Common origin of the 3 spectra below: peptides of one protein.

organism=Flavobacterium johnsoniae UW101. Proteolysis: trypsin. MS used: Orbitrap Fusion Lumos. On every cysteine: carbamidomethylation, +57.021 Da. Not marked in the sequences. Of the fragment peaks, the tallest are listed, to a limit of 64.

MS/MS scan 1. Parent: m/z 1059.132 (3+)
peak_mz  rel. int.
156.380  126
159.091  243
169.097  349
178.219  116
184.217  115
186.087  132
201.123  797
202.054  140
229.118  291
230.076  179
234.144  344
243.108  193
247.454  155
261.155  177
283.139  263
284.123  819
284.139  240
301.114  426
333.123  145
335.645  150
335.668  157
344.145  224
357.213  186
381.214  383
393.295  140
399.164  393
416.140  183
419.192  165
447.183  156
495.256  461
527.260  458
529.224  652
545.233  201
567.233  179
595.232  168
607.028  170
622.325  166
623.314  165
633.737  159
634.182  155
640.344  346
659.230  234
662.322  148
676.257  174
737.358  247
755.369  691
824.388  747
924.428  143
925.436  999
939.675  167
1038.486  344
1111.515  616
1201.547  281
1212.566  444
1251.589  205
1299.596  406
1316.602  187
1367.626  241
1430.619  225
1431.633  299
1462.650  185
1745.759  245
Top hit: DIDNAM[Oxidation]PWDKIDPADYSTWTSNQNFSK (confidence 0.99)
Explained peaks: [(159.091, "imm W"), (169.097, "PA internal"), (186.087, "NA internal"), (201.123, "a2"), (229.118, "b2"), (230.076, "DN internal"), (234.144, "y2"), (243.108, "NQ internal"), (284.123, "DPA internal"), (284.139, "PW internal"), (301.114, "DNA internal"), (333.123, "NAM[Oxidation] internal"), (344.145, "b3"), (357.213, "DKI internal"), (381.214, "y3"), (399.164, "PWD internal"), (495.256, "y4"), (527.260, "PWDK internal"), (529.224, "b5"), (623.314, "y5"), (640.344, "PWDKI internal"), (659.230, "b6-17"), (676.257, "b6"), (737.358, "y6"), (755.369, "PWDKID internal"), (824.388, "y7"), (925.436, "y8"), (1111.515, "y9"), (1212.566, "y10"), (1299.596, "y11"), (1430.619, "b12"), (1431.633, "b12 isotope"), (1462.650, "y12"), (1745.759, "y15")]

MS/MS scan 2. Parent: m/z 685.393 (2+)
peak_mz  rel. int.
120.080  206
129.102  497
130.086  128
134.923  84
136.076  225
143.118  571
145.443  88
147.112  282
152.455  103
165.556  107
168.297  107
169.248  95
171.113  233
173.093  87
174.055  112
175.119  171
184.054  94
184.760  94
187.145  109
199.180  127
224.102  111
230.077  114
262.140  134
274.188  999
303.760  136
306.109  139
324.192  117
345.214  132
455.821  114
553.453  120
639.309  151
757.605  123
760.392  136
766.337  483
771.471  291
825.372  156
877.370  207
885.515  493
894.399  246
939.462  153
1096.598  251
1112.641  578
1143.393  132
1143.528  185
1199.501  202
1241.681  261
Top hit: KENINGIVLDVR (confidence 0.99)
Explained peaks: [(175.119, "y1"), (274.188, "y2"), (639.309, "b6-17"), (771.471, "y7"), (885.515, "y8"), (1096.598, "b10"), (1112.641, "y10"), (1241.681, "y11")]

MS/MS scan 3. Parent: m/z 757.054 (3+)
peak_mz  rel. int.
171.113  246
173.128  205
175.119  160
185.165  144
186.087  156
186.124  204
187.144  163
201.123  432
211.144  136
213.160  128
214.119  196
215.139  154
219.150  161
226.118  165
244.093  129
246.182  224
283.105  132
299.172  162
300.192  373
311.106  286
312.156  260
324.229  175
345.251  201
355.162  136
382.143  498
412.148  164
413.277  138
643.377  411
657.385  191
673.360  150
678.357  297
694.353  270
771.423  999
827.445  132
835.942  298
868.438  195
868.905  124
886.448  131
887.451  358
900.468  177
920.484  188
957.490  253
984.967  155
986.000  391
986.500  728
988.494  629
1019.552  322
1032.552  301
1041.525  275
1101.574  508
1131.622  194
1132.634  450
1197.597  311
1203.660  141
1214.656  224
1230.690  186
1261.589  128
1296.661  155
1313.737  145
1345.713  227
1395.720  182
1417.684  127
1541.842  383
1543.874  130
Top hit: VAQGNEEPVDVVGMRLDDVVK (confidence 0.99)
Explained peaks: [(171.113, "b2"), (173.128, "y3^2+"), (246.182, "y2"), (299.172, "b3"), (312.156, "PVD internal"), (345.251, "y3"), (673.360, "y12^2+"), (771.423, "y14^2+"), (835.942, "y15^2+"), (900.468, "y16^2+"), (957.490, "y17^2+"), (986.000, "y18^2+"), (986.500, "y18^2+ isotope"), (1032.552, "y9"), (1041.525, "y19-17^2+"), (1131.622, "y10"), (1230.690, "y11"), (1345.713, "y12"), (1541.842, "y14")]
Likely co-fragmented peptide: TVVLLTDEPSLAAGK, 2+, precursor 757.43. Ions: b2 201.123, b3 300.192, b4 413.277, y7 643.377, y9 887.451, y10 988.494, y11 1101.574, y13 1313.737

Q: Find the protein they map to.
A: Carboxyl-terminal processing peptidase-1 (Fjoh_1430, A5FK03).

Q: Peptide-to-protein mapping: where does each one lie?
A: VAQGNEEPVDVVGMRLDDVVK (307-327), KENINGIVLDVR (410-421), DIDNAMPWDKIDPADYSTWTSNQNFSK (569-595).

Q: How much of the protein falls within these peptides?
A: 60 of 727 residues covered (8%).